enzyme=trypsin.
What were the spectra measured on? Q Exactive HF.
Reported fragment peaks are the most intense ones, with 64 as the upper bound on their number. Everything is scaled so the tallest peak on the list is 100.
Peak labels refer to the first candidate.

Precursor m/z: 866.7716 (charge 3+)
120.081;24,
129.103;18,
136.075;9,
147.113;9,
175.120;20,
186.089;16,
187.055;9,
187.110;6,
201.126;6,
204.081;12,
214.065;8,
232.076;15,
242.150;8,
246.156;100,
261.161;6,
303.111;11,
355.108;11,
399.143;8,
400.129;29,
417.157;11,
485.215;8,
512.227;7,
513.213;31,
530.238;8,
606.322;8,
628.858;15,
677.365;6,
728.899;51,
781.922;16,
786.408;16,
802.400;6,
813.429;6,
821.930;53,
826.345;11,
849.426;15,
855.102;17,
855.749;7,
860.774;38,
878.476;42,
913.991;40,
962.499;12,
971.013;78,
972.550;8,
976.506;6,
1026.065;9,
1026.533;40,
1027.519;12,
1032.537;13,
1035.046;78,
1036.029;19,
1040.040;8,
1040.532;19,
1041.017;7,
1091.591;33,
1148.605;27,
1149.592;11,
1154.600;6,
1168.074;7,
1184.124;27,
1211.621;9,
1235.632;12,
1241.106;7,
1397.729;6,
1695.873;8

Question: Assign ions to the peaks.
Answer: y1 175.12; y2 246.16; y9 972.55; y11^2 628.86; y13^2 728.90; y14^2 786.41; y15^2 821.93; y16^2 878.48; y17^2 913.99; y18^2 971.01; y19^2 1035.05; y20^2 1091.59; y21^2 1148.61; y22^2 1184.12; y23^2 1235.63; b2 232.08; b3 303.11; b4 417.16; b5 530.24; y18-NH3^2 962.50; y19-NH3^2 1026.53; b2-H2O 214.07; b4-H2O 399.14; b4-NH3 400.13; b5-H2O 512.23; b5-NH3 513.21; b8-NH3 826.35; b22-H2O^2 1168.07; a2 204.08; parent-H2O^3 860.77; internal AN 186.09; internal LQ 242.15

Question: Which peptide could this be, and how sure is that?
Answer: QCANLQNAIADAEQRGELALKDAR
Conf.: high

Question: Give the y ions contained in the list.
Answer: y1, y2, y9, y11, y13, y14, y15, y16, y17, y18, y19, y20, y21, y22 and y23.

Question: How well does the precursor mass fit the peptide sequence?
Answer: Expected m/z 866.7733; deviation -1.9 ppm.